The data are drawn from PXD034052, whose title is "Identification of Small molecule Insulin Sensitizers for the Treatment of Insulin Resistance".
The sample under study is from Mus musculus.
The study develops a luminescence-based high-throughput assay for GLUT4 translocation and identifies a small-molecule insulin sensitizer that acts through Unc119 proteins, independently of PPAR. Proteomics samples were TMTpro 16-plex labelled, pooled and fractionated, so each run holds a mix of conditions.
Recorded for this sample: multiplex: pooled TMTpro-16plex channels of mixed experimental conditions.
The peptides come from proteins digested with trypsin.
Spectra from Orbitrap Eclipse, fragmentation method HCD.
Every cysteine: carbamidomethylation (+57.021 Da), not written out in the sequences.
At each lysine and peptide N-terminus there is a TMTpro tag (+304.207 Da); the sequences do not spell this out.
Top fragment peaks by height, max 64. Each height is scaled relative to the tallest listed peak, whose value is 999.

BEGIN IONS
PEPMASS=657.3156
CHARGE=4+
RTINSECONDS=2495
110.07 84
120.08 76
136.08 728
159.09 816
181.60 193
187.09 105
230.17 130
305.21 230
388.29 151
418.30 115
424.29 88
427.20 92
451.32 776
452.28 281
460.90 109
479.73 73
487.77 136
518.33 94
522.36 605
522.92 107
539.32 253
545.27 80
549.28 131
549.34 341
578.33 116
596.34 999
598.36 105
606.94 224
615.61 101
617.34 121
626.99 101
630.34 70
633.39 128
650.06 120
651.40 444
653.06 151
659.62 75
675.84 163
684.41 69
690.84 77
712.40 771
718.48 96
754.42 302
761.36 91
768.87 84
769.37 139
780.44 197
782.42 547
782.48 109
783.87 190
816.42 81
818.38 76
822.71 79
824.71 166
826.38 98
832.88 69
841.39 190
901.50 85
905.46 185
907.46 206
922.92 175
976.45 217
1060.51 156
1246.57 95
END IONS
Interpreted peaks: nothing assigned
Proposed sequence: no confident match